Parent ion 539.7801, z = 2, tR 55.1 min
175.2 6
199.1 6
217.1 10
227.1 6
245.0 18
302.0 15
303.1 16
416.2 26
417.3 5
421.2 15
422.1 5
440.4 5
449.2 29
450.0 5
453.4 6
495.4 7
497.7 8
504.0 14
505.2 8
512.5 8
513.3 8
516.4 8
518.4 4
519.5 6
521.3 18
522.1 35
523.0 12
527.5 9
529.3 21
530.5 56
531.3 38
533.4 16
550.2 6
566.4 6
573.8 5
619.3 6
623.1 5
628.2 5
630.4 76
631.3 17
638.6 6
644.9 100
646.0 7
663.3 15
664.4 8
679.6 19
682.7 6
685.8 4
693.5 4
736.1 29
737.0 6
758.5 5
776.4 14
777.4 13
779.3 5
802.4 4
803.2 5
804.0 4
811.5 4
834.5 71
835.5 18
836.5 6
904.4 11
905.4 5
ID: DEGFTLLQR
Estimated confidence: 0.99
PTMs: none
Chemical formula: C47H75N13O16
Theoretical neutral mass: 1077.5455 Da
Error: +0.2 ppm
Matched intensity: 51%
Cleavages seen: 7 of 8
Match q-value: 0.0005
Residues whose order the peaks leave open: D1-E2
Peak identities:
| m/z | ion |
|---|---|
| 175.2 | y(1) |
| 217.1 | a(2) |
| 227.1 | b(2)-H2O |
| 245.0 | b(2) |
| 302.0 | b(3) |
| 303.1 | y(2) |
| 416.2 | y(3) |
| 417.3 | y(3) M+1 |
| 421.2 | a(4) |
| 449.2 | b(4) |
| 450.0 | b(4) M+1 |
| 529.3 | y(4) |
| 530.5 | p-H2O^2+ |
| 550.2 | b(5) |
| 630.4 | y(5) |
| 631.3 | y(5) M+1 |
| 663.3 | b(6) |
| 664.4 | b(6) M+1 |
| 776.4 | b(7) |
| 777.4 | y(6) |
| 834.5 | y(7) |
| 835.5 | y(7) M+1 |
| 904.4 | b(8) |
| 905.4 | b(8) M+1 |

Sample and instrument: The proteins were cleaved with trypsin. Fragmentation mode: CID. Low-resolution MS/MS; allow 0.5 m/z on fragment masses.